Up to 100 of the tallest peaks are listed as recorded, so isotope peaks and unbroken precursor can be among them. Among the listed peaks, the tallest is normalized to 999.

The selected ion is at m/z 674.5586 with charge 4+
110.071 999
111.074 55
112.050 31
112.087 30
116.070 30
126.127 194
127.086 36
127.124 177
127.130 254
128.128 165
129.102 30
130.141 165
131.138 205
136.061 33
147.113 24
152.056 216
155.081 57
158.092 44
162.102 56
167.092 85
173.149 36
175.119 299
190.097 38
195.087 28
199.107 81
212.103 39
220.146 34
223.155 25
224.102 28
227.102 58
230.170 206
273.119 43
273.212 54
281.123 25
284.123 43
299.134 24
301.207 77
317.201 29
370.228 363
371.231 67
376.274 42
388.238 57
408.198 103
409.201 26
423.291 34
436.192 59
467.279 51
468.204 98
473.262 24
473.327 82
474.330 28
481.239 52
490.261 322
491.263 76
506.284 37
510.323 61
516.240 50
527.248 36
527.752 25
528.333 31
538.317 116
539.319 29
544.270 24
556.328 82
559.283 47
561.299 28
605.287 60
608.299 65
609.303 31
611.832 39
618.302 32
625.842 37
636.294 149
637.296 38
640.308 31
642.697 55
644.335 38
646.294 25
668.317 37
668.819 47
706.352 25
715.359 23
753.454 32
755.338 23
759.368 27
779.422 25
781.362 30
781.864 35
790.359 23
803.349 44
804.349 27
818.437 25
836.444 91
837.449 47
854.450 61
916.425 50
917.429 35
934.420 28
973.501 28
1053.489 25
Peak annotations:
| m/z | ion |
|---|---|
| 175.12 | y1 |
| 490.26 | y4 |
| 301.21 | b1 |
| 468.20 | b2 |
| 636.29 | b4 |
| 934.42 | b8 |
| 158.09 | y1-NH3 |
| 273.12 | y2-NH3 |
| 755.34 | y14-H2O²⁺ |
| 370.23 | b2-H3PO4 |
| 467.28 | b3-H3PO4 |
| 538.32 | b4-H3PO4 |
| 779.42 | b7-H3PO4 |
| 836.44 | b8-H3PO4 |
| 973.50 | b9-H3PO4 |
| 273.21 | a1 |
| 608.30 | a4 |
| 127.09 | internal-PG-CO |
| 155.08 | internal-PG |
| 167.09 | internal-GH-CO |
| 195.09 | internal-GH |
| 199.11 | internal-PE-CO |
| 212.10 | internal-GPG |
| 227.10 | internal-PE |
| 284.12 | internal-PEG |
| 299.13 | internal-PGSG |
| 436.19 | internal-PGSGH |
| 110.07 | imm(H) |
| 112.09 | imm(R-NH3) |
| 230.17 | cleaved tag |
| 126.13 | tag reporter |
| 127.12 | tag reporter |
| 127.13 | tag reporter |
| 128.13 | tag reporter |
| 130.14 | tag reporter |
| 131.14 | tag reporter |
| 111.07 | imm(H) iso1 |
| 371.23 | b2-H3PO4 iso1 |
| 491.26 | y4 iso1 |
| 539.32 | b4-H3PO4 iso1 |
| 609.30 | a4 iso1 |
| 637.30 | b4 iso1 |
| 837.45 | b8-H3PO4 iso1 |
Best candidate: (tmt)-AS(ph)PAPGSGHPEGPGAHLDM(ox)NSLDR - fairly confident
Calculated monoisotopic mass: 2694.2060 Da
Precursor error: -0.3 ppm
Intensity explained: 68%
Cleavages seen: 6 of 23
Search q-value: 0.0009
Source protein: Mitochondrial import receptor subunit TOM70 (TOMM70, O94826)
Residues: 90-113
Protein's organism: Homo sapiens
Neutral mass: 2694.205 Da
Order not fixed by the main ion series: P3-A4, P5-G8, H9-N20, S21-D23

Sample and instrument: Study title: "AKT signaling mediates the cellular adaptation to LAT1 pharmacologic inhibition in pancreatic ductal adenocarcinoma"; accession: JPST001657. The analysed material came from Homo sapiens. Digestion enzyme: trypsin. The instrument was Q Exactive.